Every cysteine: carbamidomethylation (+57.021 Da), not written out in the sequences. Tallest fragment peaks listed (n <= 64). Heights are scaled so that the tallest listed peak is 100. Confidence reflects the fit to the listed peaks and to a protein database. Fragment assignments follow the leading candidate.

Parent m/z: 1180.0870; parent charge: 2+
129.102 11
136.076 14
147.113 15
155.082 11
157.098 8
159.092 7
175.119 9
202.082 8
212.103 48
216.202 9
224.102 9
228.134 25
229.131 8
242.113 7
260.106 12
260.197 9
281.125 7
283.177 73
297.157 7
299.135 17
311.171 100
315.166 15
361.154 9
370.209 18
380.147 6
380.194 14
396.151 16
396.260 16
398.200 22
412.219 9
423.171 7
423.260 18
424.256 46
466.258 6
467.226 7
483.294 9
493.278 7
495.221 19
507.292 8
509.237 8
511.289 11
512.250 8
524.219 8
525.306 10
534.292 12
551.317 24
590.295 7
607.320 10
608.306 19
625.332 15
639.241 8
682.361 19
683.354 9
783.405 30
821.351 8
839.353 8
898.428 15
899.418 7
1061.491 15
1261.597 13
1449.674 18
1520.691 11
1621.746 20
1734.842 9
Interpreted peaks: 147.11 (y1), 260.20 (y2), 423.26 (y3), 551.32 (y4), 682.36 (y5), 783.41 (y6), 898.43 (y7), 1061.49 (y8), 1261.60 (y10), 1449.67 (y12), 1520.69 (y13), 1621.75 (y14), 1734.84 (y15), 228.13 (b2), 315.17 (b3), 412.22 (b4), 625.33 (b7), 129.10 (y1-H2O), 534.29 (y4-NH3), 297.16 (b3-H2O), 509.24 (b6-NH3), 607.32 (b7-H2O), 608.31 (b7-NH3), 212.10 (internal PGG), 224.10 (internal SPG-H2O), 242.11 (internal SPG), 260.11 (internal AGM), 281.13 (internal NSP-H2O), 299.14 (internal NSP), 311.17 (internal PGGV), 361.15 (internal TMQ), 380.15 (internal YDT), 423.17 (internal MQY), 424.26 (internal PGGVI), 524.22 (internal TMQY), 525.31 (internal PGGVIT), 136.08 (Imm-Y)
Likeliest peptide: INSPGGVITAGMSIYDTMQYIK
Assignment confidence: 0.99
Not ruled out: none
Modifications: none
Formula: C104H167N25O33S2
Monoisotopic mass: 2358.1600 Da
Precursor mass error: -0.2 ppm
Explained intensity: 65%
Bonds covered: 16 of 21
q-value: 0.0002
Protein's organism: Proteus mirabilis
Observed mass: 2358.159 Da
Specificity: one end was not made by the enzyme
Residues whose order the peaks leave open: I1-N2, G5-V7, G11-M12, S13-I14

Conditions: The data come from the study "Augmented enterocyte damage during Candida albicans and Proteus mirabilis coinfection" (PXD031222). The study's record names Candida albicans and Proteus mirabilis HI4320. The sample: strain: HI4320; medium: KBM cell culture medium; treatment: none (unconditioned medium); time: 5 h. Enzyme used for proteolysis: trypsin. Mass spectrometer: Q Exactive HF.